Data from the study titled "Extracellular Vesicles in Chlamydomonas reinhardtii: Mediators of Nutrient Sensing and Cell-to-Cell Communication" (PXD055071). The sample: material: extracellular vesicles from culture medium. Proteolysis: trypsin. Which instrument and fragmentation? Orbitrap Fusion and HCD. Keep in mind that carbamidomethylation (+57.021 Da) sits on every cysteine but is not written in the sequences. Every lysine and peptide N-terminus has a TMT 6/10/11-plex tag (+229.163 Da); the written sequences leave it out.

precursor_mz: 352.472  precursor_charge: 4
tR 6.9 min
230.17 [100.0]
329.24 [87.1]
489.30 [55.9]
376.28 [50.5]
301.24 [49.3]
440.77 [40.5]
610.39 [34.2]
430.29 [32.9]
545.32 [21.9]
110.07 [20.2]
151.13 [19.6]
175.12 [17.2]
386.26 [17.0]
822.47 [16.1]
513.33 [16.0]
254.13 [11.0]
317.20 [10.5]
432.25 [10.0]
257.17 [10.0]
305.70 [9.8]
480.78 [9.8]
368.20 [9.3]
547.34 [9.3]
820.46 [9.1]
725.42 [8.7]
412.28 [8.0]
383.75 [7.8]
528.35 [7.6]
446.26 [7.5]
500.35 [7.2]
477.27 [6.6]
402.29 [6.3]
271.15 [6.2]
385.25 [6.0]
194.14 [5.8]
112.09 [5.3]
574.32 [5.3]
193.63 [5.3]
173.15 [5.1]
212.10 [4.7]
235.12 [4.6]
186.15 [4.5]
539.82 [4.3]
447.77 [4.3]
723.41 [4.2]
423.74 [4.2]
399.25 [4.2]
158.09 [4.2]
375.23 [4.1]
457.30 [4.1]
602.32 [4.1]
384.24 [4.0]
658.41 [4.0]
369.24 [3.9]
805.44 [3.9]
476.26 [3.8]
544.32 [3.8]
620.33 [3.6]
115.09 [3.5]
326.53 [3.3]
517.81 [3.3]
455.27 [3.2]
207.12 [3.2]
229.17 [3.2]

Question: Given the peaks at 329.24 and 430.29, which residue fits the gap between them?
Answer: Delta = 101.05; match: threonine (T) (residue mass 101.05).

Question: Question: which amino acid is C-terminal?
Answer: Lysine [K].

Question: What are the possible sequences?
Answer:
1. VTPNRPHK	confident, 99%

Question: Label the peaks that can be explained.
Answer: 110.07 imm H, 112.09 imm R-17, 207.12 internal PH-28, 212.10 internal PN, 230.17 intact tag, 235.12 internal PH, 257.17 y2^2+, 271.15 internal NR, 301.24 a1, 305.70 y3^2+, 326.53 y6^3+, 329.24 b1, 375.23 y4-17^2+, 376.28 y1, 383.75 y4^2+, 399.25 b5^2+, 402.29 a2, 412.28 b2-18, 430.29 b2, 432.25 y5-17^2+, 440.77 y5^2+, 447.77 b6^2+, 480.78 y6-17^2+, 489.30 y6^2+, 513.33 y2, 539.82 y7^2+, 602.32 internal PNRPH, 610.39 y3

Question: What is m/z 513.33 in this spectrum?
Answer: m/z 513.33 represents y2, namely the last 2 residues (HK), charge 1+.